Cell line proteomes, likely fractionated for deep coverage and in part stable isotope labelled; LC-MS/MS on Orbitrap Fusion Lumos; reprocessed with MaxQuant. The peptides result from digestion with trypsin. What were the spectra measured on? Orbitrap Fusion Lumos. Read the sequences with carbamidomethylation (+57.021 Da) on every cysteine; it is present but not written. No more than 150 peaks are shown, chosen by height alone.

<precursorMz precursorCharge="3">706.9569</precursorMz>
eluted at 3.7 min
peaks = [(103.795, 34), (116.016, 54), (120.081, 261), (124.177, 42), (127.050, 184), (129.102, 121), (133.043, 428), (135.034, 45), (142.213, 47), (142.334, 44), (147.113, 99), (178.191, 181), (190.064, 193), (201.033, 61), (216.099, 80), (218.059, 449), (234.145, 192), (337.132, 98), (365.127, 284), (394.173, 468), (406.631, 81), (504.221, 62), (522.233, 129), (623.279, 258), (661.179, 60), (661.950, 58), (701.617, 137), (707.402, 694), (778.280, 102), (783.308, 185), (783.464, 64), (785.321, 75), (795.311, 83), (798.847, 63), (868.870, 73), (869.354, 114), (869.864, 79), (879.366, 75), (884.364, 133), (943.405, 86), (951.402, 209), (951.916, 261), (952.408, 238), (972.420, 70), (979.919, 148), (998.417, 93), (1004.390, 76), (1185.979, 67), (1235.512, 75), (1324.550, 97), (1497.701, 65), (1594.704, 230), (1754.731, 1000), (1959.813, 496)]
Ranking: {"CGFCNRPGATNTCTQCSK": 0.99}
Elemental formula: C81H131N29O30S4
Error: -0.5 ppm
Intensity explained: 62%
Bonds covered: 13 of 17
Marked peaks: 120.081 [F immonium], 129.102 [y1-18], 133.043 [a1], 147.113 [y1], 190.064 [a2], 216.099 [int(TN)], 218.059 [b2], 234.145 [y2], 337.132 [a3], 365.127 [b3], 394.173 [y3], 504.221 [y4-18], 522.233 [y4], 623.279 [y5], 778.280 [b6-17], 783.308 [y6], 795.311 [b6], 868.870 [y15-18^2+], 869.354 [y15-17^2+], 884.364 [y7], 951.402 [y16^2+], 979.919 [y17^2+], 998.417 [y8], 1235.512 [b11], 1324.550 [y12], 1594.704 [y14], 1754.731 [y15]